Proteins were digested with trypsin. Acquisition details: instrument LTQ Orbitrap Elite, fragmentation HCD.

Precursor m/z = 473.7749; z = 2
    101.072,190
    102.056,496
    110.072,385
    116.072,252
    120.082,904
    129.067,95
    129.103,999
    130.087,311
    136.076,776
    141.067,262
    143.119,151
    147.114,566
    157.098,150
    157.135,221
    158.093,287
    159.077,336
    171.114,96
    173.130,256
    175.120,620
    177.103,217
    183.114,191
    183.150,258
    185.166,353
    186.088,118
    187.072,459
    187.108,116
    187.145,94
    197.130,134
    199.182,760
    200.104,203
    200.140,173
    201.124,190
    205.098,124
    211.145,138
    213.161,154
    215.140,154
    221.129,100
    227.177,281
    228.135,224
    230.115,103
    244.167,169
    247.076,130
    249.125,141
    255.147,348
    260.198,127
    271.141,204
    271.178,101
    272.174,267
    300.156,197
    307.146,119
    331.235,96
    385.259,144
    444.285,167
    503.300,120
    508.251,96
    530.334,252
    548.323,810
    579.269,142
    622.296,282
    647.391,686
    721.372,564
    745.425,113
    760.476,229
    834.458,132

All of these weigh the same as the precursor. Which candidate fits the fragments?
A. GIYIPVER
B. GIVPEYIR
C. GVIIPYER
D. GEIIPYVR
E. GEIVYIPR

E fits best. b and y ion matches: 2 for A, 2 for B, 2 for C, 5 for D and 8 for E.

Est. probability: 99%
Marked peaks:
ion	m/z
y4	548.32
Y immonium	136.08
y5	647.39
y1	175.12
E immonium	102.06
b2	187.07
y2-NH3	255.15
a2	159.08
y1-NH3	158.09
y2	272.17
y6	760.48
b3	300.16
y3	385.26